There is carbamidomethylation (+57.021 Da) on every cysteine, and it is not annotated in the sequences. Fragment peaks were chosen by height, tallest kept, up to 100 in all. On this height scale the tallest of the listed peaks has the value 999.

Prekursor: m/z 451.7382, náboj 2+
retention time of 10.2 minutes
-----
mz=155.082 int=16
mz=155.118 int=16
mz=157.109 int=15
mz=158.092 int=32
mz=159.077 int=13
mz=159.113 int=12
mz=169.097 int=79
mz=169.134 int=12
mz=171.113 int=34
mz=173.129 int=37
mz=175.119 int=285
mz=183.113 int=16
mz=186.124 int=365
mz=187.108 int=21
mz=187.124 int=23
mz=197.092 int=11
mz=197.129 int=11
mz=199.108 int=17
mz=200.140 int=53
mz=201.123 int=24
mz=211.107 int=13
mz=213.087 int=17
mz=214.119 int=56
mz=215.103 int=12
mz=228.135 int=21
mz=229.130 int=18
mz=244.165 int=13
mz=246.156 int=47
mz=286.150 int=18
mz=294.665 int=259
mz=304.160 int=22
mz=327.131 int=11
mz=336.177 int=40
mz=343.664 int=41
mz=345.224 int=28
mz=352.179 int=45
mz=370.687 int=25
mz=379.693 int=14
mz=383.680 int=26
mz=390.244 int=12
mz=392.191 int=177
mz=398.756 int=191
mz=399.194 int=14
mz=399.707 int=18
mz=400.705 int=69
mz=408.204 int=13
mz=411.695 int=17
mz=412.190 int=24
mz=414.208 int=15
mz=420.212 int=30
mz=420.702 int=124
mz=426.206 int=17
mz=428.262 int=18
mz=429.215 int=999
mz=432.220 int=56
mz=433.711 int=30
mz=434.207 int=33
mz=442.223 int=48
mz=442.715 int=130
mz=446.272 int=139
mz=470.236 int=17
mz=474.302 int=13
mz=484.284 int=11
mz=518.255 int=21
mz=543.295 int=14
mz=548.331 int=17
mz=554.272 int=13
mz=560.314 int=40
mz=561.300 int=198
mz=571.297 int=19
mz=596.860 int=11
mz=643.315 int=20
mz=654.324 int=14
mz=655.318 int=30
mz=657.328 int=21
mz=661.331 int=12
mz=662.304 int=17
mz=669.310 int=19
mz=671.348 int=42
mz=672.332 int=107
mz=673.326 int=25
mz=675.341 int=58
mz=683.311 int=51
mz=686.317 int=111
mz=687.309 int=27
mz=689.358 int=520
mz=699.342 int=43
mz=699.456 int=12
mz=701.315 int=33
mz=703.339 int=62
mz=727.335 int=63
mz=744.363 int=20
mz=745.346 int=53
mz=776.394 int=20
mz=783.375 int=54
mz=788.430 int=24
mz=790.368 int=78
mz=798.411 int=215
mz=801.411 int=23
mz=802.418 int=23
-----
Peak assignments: 157.109 -> y_1-18; 158.092 -> y_1-17; 175.119 -> y_1; 186.124 -> a_2; 197.092 -> b_2-17; 214.119 -> b_2; 229.130 -> y_2-17; 246.156 -> y_2; 336.177 -> y_6-18(2+); 345.224 -> y_3; 428.262 -> y_4-18; 446.272 -> y_4; 543.295 -> y_5-18; 561.300 -> y_5; 671.348 -> y_6-18; 672.332 -> y_6-17; 689.358 -> y_6; 788.430 -> y_7
Top candidate: NVQDTVAR, near certain
Modified residues: none
Precursor mass error: +0.1 ppm
Bonds covered: 7 of 7
Order taken from the database: none

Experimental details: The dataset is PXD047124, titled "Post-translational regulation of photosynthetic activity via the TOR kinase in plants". Sample organism: Nicotiana benthamiana. The sample: material: leaf; treatment: AZD-8055 (TOR inhibitor); dose: 10 µM. Proteins were subjected to digestion with trypsin. Fragmentation: HCD; instrument: Q Exactive.